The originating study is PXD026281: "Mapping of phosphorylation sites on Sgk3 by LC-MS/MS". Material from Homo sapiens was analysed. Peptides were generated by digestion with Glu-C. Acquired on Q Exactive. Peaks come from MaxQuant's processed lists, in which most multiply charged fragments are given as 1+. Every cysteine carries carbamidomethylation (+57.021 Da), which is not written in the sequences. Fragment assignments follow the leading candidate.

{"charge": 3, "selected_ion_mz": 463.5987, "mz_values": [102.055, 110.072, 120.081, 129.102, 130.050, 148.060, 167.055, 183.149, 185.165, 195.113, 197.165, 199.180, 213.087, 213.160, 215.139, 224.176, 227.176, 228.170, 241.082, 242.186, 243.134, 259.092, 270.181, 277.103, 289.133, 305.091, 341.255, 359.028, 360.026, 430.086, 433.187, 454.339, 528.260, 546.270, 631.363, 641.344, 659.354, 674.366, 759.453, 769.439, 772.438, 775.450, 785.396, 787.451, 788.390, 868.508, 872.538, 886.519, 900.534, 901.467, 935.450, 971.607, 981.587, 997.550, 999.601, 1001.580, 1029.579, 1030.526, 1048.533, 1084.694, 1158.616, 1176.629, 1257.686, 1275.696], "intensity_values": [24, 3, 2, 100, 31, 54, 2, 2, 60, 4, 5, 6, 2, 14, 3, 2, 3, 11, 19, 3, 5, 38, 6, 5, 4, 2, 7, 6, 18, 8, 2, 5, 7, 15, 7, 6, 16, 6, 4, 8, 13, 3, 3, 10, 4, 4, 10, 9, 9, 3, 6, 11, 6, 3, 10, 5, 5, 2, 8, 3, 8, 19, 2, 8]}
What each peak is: 148.060 is y1, 277.103 is y2, 631.363 is y5, 935.450 is y8, 1048.533 is y9, 1176.629 is y10, 1275.696 is y11, 213.160 is b2, 341.255 is b3, 454.339 is b4, 886.519 is b8, 999.601 is b9, 130.050 is y1-H2O, 259.092 is y2-H2O, 1030.526 is y9-H2O, 1158.616 is y10-H2O, 1257.686 is y11-H2O, 868.508 is b8-H2O, 981.587 is b9-H2O, 185.165 is a2, 971.607 is a9, 199.180 is int(LI-CO), 215.139 is int(IE-CO), 227.176 is int(LI), 228.170 is int(VK), 242.186 is int(KL), 243.134 is int(IE), 289.133 is int(CK), 305.091 is int(GSC), 433.187 is int(GSCK), 102.055 is Imm-E
Putative IDs: {"LVKLGSCKLIEE": "high, 99%"}
Modifications: only the fixed ones
Calculated mass: 1387.7745 Da
Mass error: -0.2 ppm
Matched intensity: 54%
Bonds covered: 9 of 11
Taxon: Homo sapiens
Order not fixed by the main ion series: G5-C7